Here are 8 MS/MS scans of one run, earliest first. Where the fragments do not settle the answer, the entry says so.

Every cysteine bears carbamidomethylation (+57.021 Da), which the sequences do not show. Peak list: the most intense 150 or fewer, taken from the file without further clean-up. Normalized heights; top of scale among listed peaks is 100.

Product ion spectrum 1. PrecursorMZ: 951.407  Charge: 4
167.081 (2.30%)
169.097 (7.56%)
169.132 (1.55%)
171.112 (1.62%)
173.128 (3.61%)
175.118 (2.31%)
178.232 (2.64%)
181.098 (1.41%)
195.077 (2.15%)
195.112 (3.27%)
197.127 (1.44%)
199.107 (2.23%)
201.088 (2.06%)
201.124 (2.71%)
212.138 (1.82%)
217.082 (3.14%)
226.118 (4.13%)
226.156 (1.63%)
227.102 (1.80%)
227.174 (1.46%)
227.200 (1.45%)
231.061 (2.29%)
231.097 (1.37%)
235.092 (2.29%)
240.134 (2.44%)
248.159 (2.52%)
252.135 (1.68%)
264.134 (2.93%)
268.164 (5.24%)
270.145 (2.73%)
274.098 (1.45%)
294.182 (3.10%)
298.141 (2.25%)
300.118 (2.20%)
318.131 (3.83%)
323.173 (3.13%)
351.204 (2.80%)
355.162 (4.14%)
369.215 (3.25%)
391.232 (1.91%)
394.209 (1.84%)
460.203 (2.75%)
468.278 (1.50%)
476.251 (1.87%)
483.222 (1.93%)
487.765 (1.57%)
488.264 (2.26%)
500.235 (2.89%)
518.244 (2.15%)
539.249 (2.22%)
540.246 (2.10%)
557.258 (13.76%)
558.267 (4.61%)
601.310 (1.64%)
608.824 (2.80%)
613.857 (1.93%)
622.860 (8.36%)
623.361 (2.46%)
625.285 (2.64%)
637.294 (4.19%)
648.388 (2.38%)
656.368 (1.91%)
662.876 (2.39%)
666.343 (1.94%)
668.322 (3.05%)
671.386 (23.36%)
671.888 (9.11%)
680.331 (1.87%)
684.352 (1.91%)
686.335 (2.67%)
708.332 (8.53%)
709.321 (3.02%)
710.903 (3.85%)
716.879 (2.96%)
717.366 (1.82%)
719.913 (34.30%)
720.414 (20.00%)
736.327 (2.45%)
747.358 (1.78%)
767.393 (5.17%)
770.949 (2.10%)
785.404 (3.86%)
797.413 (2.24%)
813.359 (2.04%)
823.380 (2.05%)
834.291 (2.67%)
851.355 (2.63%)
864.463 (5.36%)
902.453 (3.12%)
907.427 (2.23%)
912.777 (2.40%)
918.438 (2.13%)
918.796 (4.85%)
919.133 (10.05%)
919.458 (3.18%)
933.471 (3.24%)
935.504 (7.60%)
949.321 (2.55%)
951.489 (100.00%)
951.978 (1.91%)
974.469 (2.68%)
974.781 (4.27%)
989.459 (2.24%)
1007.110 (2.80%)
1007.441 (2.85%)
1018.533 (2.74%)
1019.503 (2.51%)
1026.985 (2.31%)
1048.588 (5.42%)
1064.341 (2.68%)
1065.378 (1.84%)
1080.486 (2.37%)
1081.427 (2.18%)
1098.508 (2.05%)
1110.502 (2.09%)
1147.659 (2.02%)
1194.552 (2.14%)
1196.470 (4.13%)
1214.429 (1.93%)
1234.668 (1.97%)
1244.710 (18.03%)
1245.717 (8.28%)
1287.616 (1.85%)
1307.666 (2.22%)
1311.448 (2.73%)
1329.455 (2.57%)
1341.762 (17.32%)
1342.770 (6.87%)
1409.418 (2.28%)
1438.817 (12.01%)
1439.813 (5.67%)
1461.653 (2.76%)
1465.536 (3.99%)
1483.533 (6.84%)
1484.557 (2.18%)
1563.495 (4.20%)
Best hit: RQLHIEGAS[Phospho]LELS[Phospho]DDDTESKTSDVNDTQPPQSE selected as M+1
Probability correct: 25%
Also possible: RQLHIEGAS[Phospho]LELSDDDTES[Phospho]KTSDVNDTQPPQSE selected as M+1 (10%); RQLHIEGAS[Phospho]LELSDDDT[Phospho]ESKTSDVNDTQPPQSE selected as M+1 (10%)
Annotation under the best match:
y2-18 217.082
y2 235.092
b4(2+) 268.164
y4 460.203
b9-98(2+) 487.765
b9-98(2+) M+1 488.264
y5-18 539.249
y5 557.258
b11-98(2+) 608.824
b5 648.388
b21-98(2+) 1194.552
y26(2+) 1484.557

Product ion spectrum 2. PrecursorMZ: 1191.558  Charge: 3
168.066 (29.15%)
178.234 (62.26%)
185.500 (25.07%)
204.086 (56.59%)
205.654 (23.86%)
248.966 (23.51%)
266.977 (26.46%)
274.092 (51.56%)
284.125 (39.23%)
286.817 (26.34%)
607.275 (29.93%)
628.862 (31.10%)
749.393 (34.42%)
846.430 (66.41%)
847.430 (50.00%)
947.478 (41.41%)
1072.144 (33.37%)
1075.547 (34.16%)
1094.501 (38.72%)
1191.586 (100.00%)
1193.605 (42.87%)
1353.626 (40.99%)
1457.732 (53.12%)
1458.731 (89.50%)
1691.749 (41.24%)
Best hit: RPPGVHNS[Phospho]AYIGCPSDPDLPADVQTPSSTELGR selected as M+2
Probability correct: 25%
Also possible: RPPGVHNSAYIGCPS[Phospho]DPDLPADVQTPSSTELGR selected as M+2 (25%); RPPGVHNSAY[Phospho]IGCPSDPDLPADVQTPSSTELGR selected as M+2 (5%)
Annotation under the best match:
int(PAD) 284.125
y7 749.393
y8 846.430
y8 M+1 847.430
y9 947.478
y10 1075.547
y14 1457.732
y14 M+1 1458.731

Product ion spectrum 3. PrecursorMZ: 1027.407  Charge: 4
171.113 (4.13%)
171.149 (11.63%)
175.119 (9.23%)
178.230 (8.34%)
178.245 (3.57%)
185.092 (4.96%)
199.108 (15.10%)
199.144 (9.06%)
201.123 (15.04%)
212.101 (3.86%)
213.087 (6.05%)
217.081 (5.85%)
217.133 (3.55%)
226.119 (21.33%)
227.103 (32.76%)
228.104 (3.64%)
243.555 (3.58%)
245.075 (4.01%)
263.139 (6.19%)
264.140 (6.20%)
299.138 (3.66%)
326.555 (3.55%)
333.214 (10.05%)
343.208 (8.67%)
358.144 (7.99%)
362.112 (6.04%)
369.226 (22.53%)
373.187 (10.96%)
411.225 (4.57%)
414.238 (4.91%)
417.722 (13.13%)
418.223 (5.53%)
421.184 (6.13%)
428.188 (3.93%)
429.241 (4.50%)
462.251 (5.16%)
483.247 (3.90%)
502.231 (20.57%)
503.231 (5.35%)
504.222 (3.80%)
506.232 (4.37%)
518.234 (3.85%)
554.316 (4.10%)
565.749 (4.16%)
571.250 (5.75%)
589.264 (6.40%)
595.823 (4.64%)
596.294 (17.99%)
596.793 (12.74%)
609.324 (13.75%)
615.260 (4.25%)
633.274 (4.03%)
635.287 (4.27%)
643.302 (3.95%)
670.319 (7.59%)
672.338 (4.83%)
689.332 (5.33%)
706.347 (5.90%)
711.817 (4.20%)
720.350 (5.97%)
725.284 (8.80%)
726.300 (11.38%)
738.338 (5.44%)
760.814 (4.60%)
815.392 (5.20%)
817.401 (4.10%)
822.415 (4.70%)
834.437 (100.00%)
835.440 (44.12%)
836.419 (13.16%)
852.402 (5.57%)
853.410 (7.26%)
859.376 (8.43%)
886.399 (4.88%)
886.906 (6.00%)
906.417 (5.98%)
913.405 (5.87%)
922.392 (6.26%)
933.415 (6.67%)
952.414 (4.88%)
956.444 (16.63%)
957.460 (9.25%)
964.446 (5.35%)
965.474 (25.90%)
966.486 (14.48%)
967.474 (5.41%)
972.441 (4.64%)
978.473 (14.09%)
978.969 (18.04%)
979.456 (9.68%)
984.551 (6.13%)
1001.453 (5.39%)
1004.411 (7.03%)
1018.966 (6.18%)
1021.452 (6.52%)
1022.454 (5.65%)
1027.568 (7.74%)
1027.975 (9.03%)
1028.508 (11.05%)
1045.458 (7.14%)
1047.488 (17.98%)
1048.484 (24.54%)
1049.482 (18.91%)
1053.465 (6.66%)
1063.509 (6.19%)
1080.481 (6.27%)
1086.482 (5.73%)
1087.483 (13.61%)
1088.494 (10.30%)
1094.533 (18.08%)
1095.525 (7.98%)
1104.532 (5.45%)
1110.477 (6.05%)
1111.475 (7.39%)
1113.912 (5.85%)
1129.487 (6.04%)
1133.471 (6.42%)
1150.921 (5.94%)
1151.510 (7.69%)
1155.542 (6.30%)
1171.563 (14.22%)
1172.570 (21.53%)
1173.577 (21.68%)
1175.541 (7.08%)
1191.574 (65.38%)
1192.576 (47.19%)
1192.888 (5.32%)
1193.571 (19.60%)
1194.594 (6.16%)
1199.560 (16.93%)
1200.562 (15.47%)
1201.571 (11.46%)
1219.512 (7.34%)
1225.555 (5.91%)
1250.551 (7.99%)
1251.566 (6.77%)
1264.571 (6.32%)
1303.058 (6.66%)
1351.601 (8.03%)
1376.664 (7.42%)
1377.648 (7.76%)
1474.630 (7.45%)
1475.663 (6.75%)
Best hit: DLKGPS[Phospho]S[Phospho]QEDESGGLEDS[Phospho]PDRGACSTPEMPQFESVK
Probability correct: 25%
Also possible: DLKGPS[Phospho]S[Phospho]QEDESGGLEDSPDRGACS[Phospho]TPEMPQFESVK (10%); DLKGPS[Phospho]S[Phospho]QEDESGGLEDSPDRGACST[Phospho]PEMPQFESVK (10%); DLKGPS[Phospho]SQEDES[Phospho]GGLEDS[Phospho]PDRGACSTPEMPQFESVK (10%)
Annotation under the best match:
b4-17(2+) 199.108
a2 201.123
y3 333.214
int(PEM) 358.144
int(PQF) 373.187
b4 414.238
y7(2+) 417.722
y7(2+) M+1 418.223
y4 462.251
y8(2+) 483.247
int(PQFE) 502.231
int(PQFE) M+1 503.231
int(PQFES) 589.264
y10(2+) 596.294
y10(2+) M+1 596.793
y5 609.324
y6-17 720.350
b14-98(2+) 725.284
y7-17 817.401
y7 834.437
y7 M+1 835.440
y8 965.474
b9-98 1004.411
y9 1094.533
y20-98(2+) 1110.477
y10-18 1173.577
y10 1191.574
y10 M+1 1192.576
y10 M+2 1193.571

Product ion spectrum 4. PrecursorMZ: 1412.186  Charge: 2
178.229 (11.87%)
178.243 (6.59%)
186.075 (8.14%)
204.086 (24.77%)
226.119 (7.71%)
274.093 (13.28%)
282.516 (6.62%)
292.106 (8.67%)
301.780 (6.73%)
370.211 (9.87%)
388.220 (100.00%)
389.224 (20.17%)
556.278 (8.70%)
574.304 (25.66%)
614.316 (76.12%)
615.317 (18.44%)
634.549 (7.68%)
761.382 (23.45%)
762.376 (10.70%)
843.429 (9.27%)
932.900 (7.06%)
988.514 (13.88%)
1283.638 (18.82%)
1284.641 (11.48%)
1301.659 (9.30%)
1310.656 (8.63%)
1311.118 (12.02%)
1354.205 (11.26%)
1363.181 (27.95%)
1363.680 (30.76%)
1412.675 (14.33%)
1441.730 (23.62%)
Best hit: KAVGSMPTAGSAGS[Phospho]VPENLNLFPEPGSK selected as M+1
Probability correct: 45%
Also possible: KAVGSMPTAGS[Phospho]AGSVPENLNLFPEPGSK selected as M+1 (35%); KAVGSMPT[Phospho]AGSAGSVPENLNLFPEPGSK selected as M+1 (5%)
Annotation under the best match:
y4-18 370.211
y4 388.220
y4 M+1 389.224
b6 574.304
y6 614.316
y6 M+1 615.317
y7 761.382
b9 843.429
y9 988.514
b15-98 1283.638
b15-98 M+1 1284.641
y13 1441.730

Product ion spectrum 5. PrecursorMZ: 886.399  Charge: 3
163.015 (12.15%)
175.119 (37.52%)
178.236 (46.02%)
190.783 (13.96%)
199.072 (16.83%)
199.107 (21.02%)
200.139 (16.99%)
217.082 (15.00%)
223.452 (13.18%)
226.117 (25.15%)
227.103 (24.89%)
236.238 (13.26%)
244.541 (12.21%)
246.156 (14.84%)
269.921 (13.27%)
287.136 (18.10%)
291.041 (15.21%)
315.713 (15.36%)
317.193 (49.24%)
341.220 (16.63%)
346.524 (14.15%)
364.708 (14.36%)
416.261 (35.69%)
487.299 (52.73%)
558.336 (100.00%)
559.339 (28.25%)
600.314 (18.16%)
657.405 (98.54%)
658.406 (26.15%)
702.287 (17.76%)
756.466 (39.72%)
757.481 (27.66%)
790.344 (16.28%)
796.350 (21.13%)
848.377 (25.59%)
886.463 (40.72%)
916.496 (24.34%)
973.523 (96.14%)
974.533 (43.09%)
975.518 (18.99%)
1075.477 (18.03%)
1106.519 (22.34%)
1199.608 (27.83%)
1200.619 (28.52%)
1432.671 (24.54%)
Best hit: GAASSTDSLDT[Phospho]LSN[Deamidated]GPEGCVVAAVAAR
Probability correct: 65%
Also possible: GAASSTDSLDTLS[Phospho]NGPEGCVVAAVAAR selected as M+1 (10%)
Annotation under the best match:
y1 175.119
int(TD-18) 199.072
int(PE-28) 199.107
int(TD) 217.082
int(PE) 227.103
y2 246.156
b4 287.136
y3 317.193
int(VVAA) 341.220
y4 416.261
y5 487.299
y6 558.336
y6 M+1 559.339
y12(2+) 600.314
y7 657.405
y7 M+1 658.406
y8 756.466
y9 916.496
y10 973.523
y10 M+1 974.533
y12 1199.608
y12 M+1 1200.619

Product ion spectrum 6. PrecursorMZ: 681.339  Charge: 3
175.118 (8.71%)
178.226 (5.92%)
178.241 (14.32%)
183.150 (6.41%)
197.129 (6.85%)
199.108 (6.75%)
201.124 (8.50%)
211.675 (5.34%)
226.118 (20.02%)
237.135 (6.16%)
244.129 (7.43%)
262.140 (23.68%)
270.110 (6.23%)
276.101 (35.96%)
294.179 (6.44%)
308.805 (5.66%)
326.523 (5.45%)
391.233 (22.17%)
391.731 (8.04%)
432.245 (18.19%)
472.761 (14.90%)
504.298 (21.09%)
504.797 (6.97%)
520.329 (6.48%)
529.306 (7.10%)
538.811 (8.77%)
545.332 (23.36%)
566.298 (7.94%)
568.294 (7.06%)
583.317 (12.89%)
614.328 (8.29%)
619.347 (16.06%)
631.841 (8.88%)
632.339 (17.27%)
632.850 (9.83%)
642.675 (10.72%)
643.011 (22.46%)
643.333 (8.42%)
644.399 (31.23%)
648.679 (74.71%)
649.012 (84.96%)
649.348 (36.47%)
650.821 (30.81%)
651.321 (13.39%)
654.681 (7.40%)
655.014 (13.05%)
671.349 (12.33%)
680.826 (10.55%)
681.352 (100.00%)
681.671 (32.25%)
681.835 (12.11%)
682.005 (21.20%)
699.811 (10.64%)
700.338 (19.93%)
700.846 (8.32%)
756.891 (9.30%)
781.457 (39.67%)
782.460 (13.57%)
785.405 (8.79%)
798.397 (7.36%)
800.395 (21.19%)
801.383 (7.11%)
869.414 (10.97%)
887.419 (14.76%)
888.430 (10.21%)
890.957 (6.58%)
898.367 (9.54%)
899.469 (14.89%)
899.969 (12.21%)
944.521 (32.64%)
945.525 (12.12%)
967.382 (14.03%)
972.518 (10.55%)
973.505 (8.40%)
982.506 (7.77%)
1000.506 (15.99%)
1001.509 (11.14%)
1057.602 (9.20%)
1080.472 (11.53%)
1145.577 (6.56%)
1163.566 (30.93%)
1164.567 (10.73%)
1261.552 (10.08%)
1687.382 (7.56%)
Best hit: RSLS[Phospho]TSGESLYHVLGLDK
Probability correct: 35%
Also possible: RSLSTS[Phospho]GESLYHVLGLDK (25%); RS[Phospho]LSTSGESLYHVLGLDK (20%); RSLST[Phospho]SGESLYHVLGLDK (20%)
Annotation under the best match:
int(SL) 201.124
int(HV) 237.135
y2-18 244.129
y2 262.140
y7(2+) 391.233
y7(2+) M+1 391.731
y4 432.245
y8(2+) 472.761
y9(2+) 529.306
y5 545.332
b6-98 614.328
y6 644.399
prec-98(3+) 648.679
prec-98(3+) M+1 649.012
prec-98(3+) M+2 649.348
b12-98(2+) 650.821
b12-98(2+) M+1 651.321
b7-98 671.349
b12(2+) 699.811
b14-98(2+) 756.891
y7 781.457
y7 M+1 782.460
b15-98(2+) 785.405
b8-98 800.395
b9-98 887.419
b9-98 M+1 888.430
b8 898.367
b17-98(2+) 899.469
b17-98(2+) M+1 899.969
y8 944.521
y8 M+1 945.525
b9-18 967.382
b10-98 1000.506
b10-98 M+1 1001.509
y9 1057.602
b10-18 1080.472
b11-98 1163.566
b11-98 M+1 1164.567
b11 1261.552

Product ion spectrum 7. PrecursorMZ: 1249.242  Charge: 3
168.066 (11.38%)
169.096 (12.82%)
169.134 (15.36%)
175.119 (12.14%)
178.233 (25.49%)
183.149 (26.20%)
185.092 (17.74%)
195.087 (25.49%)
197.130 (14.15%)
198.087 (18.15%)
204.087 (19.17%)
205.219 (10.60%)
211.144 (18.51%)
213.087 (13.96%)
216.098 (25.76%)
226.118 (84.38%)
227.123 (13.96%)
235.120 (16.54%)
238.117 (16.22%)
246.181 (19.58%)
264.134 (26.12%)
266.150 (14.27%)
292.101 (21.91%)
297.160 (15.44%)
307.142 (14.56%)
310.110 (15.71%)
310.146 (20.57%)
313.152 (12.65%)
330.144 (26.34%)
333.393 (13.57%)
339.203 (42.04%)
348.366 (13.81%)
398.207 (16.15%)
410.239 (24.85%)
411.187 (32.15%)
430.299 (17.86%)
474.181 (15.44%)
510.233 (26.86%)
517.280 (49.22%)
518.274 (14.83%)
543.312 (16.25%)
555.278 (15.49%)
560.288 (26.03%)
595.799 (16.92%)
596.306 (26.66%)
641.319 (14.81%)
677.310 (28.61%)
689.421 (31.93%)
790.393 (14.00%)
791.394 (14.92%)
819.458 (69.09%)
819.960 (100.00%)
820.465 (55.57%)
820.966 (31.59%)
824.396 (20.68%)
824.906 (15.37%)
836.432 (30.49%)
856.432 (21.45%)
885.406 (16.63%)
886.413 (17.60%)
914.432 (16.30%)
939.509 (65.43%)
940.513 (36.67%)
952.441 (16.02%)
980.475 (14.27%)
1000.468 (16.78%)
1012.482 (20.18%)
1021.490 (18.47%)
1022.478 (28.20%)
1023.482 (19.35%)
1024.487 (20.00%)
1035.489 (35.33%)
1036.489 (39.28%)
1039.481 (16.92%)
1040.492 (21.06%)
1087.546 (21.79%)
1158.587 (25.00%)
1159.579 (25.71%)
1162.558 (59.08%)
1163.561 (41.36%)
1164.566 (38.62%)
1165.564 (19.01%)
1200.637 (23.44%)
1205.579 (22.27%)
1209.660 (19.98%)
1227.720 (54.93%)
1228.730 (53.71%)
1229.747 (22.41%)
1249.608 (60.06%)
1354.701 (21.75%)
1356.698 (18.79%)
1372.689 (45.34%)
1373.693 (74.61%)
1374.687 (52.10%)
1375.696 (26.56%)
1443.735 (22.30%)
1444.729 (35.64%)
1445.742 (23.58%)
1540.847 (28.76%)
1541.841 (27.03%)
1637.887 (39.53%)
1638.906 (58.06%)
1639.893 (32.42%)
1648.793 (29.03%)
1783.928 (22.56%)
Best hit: SPSVS[Phospho]PDRGST[Phospho]PTSPYSVPQIAPLPSSTLCPICK selected as M+2
Probability correct: 30%
Also possible: SPSVS[Phospho]PDRGSTPTS[Phospho]PYSVPQIAPLPSSTLCPICK selected as M+2 (20%); SPSVS[Phospho]PDRGSTPTSPYS[Phospho]VPQIAPLPSSTLCPICK selected as M+2 (5%); SPS[Phospho]VSPDRGST[Phospho]PTSPYSVPQIAPLPSSTLCPICK selected as M+2 (5%)
Annotation under the best match:
b2 185.092
y2 307.142
y4 517.280
y5 677.310
y6 790.393
y6 M+1 791.394
b10-98 952.441
y10 1162.558
y10 M+1 1163.561
y10 M+2 1164.566
y10 M+3 1165.564
y12 1372.689
y12 M+1 1373.693
y12 M+2 1374.687
y12 M+3 1375.696
y13 1443.735
y13 M+1 1444.729
y13 M+2 1445.742

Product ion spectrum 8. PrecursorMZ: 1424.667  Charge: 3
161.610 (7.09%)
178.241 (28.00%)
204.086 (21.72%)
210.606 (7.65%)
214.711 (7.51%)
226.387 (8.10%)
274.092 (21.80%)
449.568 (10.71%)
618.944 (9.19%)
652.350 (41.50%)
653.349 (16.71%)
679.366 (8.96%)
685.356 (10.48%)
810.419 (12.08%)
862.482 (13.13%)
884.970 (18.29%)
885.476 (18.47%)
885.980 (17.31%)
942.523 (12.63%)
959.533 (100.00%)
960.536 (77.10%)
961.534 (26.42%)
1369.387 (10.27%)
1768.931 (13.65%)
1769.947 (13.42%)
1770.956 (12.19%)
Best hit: S[Phospho]QQQKPEEEAVSSSQS[Phospho]PTATEIPGPLGSGLMPPLPFFNK selected as M+1
Probability correct: 10%
Also possible: SQQQKPEEEAVS[Phospho]SSQS[Phospho]PTATEIPGPLGSGLMPPLPFFNK selected as M+1 (10%); SQQQKPEEEAVSS[Phospho]SQS[Phospho]PTATEIPGPLGSGLMPPLPFFNK selected as M+1 (5%); SQQQKPEEEAVSSS[Phospho]QS[Phospho]PTATEIPGPLGSGLMPPLPFFNK selected as M+1 (5%)
Annotation under the best match:
y5 652.350
y5 M+1 653.349
y7 862.482
y17(2+) 884.970
y17(2+) M+1 885.476
y17(2+) M+2 885.980
y8-17 942.523
y8 959.533
y8 M+1 960.536
y8 M+2 961.534
y17 1768.931
y17 M+1 1769.947
y17 M+2 1770.956

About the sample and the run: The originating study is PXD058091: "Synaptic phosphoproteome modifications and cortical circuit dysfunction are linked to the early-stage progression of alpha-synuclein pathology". Source organism: Mus musculus. Recorded for this sample: strain: C57; material: sensorimotor cortex homogenate; treatment: alpha-synuclein preformed fibrils; time: 3 months post-injection; extract: phosphopeptide enrichment (PolyMAC). Proteins were subjected to digestion with trypsin. Tandem mass spectra were obtained on Orbitrap Fusion Lumos by means of HCD fragmentation.